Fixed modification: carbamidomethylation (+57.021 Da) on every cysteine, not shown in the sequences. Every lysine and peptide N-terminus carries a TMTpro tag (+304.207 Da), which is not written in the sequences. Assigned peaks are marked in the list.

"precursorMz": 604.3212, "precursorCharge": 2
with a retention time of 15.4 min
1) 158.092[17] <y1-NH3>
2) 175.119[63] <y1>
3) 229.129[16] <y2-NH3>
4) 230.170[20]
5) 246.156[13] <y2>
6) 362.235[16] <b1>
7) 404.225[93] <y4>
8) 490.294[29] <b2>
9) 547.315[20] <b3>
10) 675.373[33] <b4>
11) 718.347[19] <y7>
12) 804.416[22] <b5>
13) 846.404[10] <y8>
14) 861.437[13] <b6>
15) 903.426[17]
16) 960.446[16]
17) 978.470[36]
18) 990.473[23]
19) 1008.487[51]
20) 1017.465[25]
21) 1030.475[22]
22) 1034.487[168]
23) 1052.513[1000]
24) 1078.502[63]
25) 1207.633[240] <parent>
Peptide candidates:
  GQGQEGTAR (very strong)
Chemical formula: C42[13C]7H83N15[15N]2O18
Calculated mass: 1206.6278 Da
Matched intensity: 30%
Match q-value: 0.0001
Order taken from the database: none

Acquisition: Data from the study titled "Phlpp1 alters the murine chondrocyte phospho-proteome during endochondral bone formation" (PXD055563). Taxonomy: Mus musculus. The sample was digested using trypsin. Instrument | Orbitrap Fusion Lumos.